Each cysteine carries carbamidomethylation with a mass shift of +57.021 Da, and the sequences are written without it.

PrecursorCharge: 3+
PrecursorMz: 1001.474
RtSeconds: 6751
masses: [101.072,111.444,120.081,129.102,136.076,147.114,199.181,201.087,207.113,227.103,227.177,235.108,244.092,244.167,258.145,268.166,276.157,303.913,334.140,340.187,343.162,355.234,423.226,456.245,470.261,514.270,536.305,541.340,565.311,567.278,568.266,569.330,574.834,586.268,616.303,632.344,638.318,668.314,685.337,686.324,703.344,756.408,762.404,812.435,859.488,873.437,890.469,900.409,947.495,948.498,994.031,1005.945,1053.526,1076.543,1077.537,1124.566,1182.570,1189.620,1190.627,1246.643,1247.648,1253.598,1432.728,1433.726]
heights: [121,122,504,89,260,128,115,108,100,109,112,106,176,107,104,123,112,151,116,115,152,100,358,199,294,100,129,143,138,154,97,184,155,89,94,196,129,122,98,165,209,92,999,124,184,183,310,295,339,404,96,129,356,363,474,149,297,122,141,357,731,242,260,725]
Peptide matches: {"VSVMANTPSGPVEAFDFAEYQPELFEK": "fairly confident, 90%"}
Formula: C137H200N30O44S; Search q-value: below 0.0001; Species: Mus musculus; Residues the ladder does not order: V1-T7, P8-F17, P22-E23
Peak assignments:
imm(Q) 101.07
imm(F) 120.08
y1-H2O 129.10
imm(Y) 136.08
y1 147.11
y2-H2O 258.15
b3-H2O 268.17
y2 276.16
internal-AFD 334.14
internal-PEL 340.19
internal-TPSG 343.16
y3 423.23
y4 536.31
internal-PSGPVE 567.28
internal-PELFE 616.30
b7-H2O 685.34
b7-NH3 686.32
b7 703.34
y6 762.40
y7-NH3 873.44
y7 890.47
y8 1053.53
y9 1182.57
y10 1253.60
Likely co-fragmented peptide: LIQDVWGIEGPIDAAFTR/2 at m/z 1001.03, with b2 227.18, b3 355.23, b4 470.26, y5 565.31, b5 569.33, b7 812.44, y9 947.50, y10 1076.54, y11 1189.62, y12 1246.64, y13 1432.73

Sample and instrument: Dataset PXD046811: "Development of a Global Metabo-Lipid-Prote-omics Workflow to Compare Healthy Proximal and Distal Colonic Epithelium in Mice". The sample comes from Mus musculus. Sample conditions: genotype: wild type; health: healthy. The protease used was trypsin. Peptides were fragmented with HCD and the spectra were recorded on Q Exactive HF-X.